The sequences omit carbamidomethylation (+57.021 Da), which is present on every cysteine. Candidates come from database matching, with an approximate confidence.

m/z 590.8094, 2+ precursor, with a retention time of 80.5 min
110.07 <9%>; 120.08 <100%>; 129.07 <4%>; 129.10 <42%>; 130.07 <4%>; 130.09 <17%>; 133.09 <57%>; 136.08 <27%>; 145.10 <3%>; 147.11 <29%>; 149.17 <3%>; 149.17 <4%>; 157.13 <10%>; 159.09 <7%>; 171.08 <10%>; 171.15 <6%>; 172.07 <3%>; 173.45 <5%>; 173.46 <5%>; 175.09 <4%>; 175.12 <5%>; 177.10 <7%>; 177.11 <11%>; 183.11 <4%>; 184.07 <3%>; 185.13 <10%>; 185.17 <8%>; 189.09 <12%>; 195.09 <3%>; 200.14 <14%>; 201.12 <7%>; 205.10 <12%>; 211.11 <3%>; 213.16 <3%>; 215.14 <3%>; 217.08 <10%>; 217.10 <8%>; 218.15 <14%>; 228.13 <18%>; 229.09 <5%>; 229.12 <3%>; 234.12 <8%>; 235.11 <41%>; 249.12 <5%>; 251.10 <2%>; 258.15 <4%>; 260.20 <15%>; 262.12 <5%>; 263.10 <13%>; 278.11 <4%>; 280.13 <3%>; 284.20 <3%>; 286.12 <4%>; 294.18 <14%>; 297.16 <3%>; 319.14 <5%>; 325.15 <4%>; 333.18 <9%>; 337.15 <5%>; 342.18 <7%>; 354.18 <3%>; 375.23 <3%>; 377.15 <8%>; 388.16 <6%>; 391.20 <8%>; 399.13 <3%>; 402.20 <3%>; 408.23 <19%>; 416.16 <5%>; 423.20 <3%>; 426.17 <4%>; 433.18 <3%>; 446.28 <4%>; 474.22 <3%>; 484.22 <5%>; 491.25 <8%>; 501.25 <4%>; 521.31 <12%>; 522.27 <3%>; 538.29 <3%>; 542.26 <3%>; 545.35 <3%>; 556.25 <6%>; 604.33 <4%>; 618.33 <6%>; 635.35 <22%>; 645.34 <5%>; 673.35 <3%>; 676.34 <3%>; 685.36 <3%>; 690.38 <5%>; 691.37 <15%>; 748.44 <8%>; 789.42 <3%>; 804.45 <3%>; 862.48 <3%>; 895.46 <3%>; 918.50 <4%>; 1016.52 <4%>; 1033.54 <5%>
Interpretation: FGNNINLNFK
Confidence in the match: high
Other contenders: none
Chemical formula: C54H81N15O15
Calculated mass: 1179.6037 Da
Precursor error: +0.5 ppm
Backbone bonds with an ion: 9 of 9
Protein's organism: Fusobacterium nucleatum
Measured neutral mass: 1179.604 Da
Order not fixed by the main ion series: none
Ions assigned: 147.11: y1 | 294.18: y2 | 408.23: y3 | 521.31: y4 | 635.35: y5 | 748.44: y6 | 862.48: y7 | 1033.54: y9 | 205.10: b2 | 319.14: b3 | 433.18: b4 | 129.10: y1-H2O | 130.09: y1-NH3 | 391.20: y3-NH3 | 618.33: y5-NH3 | 1016.52: y9-NH3 | 416.16: b4-NH3 | 177.10: a2 | 286.12: internal GNN | 342.18: internal NNI | 120.08: imm(F)

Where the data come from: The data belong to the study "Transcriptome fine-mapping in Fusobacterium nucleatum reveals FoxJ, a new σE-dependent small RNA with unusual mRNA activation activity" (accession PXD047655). Sample organism: Fusobacterium nucleatum subsp. nucleatum ATCC 23726. Sample details: strain: ATCC 23726; material: cells; genome: NZ_CP028109.1. Digestion: trypsin. Note that the data were acquired on Orbitrap Fusion with HCD fragmentation.